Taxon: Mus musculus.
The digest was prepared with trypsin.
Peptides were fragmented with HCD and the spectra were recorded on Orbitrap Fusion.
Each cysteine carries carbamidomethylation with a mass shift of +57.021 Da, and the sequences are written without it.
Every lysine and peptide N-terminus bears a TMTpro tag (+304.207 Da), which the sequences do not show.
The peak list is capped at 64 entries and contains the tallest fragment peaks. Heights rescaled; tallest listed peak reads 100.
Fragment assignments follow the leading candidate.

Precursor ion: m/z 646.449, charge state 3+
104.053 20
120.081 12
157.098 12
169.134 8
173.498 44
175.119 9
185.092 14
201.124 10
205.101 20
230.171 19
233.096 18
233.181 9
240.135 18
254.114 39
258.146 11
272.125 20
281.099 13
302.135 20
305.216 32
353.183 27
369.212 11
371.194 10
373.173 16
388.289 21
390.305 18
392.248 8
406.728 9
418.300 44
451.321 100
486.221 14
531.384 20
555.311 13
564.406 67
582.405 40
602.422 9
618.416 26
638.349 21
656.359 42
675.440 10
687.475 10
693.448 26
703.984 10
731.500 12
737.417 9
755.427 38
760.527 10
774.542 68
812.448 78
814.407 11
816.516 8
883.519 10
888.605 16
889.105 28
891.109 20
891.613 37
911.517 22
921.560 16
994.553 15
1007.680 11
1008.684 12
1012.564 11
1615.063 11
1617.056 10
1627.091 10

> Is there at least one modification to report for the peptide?
No, there is none to report.

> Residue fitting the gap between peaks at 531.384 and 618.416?
The separation is 87.032, consistent with serine (S) at residue mass 87.032.

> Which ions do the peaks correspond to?
305.22: cleaved tag | 390.31: a(1)+ | 418.30: b(1)+ | 451.32: y(1)+ | 531.38: b(2)+ | 564.41: y(2)+ | 582.41: b(5)++ | 618.42: b(3)+ | 687.48: b(7)++ | 703.98: y(7)++ | 731.50: b(4)+ | 760.53: y(8)++ | 774.54: y(4)+

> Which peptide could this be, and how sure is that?
IISLKPIIK
Probability: 99%

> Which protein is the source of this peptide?
Cytoskeleton-associated protein 5 (Ckap5, A2AGT5), residues 159 to 167.

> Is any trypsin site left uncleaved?
Missed cleavages: none.